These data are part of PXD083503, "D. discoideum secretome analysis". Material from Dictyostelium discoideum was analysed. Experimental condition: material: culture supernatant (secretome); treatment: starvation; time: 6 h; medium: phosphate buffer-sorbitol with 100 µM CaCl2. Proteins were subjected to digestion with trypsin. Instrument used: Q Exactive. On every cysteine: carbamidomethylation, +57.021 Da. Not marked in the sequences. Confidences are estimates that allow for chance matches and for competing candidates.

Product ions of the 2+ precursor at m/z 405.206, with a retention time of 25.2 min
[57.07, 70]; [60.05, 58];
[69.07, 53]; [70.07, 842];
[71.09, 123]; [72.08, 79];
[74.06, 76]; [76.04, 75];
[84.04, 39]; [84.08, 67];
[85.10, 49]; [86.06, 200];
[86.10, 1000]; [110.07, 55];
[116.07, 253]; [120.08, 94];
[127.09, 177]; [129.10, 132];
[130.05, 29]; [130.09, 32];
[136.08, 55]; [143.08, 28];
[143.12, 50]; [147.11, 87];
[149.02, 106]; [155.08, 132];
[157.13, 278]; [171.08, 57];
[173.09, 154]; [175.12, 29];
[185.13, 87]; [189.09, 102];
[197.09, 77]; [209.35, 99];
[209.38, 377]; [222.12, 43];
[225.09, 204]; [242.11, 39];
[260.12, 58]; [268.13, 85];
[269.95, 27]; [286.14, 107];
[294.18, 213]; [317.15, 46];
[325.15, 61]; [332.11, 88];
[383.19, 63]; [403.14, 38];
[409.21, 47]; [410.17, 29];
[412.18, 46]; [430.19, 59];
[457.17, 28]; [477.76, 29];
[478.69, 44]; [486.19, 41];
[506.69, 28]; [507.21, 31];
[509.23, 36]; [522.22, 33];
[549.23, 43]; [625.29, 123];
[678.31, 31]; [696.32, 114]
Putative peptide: IATDDFK
ID confidence: tentative
Other possibilities: LATDDFK [tentative]
Leucine and isoleucine cannot be told apart here.
Labelled peaks (best match): [(147.11, "y1"), (294.18, "y2"), (409.21, "y3"), (625.29, "y5"), (696.32, "y6"), (185.13, "b2"), (129.10, "y1-H2O"), (130.09, "y1-NH3"), (507.21, "y4-NH3"), (678.31, "y6-H2O"), (383.19, "b4-H2O"), (157.13, "a2"), (332.11, "internal-TDD"), (403.14, "internal-ATDD"), (74.06, "immonium T"), (84.08, "immonium K-NH3"), (86.10, "immonium L/I"), (120.08, "immonium F")]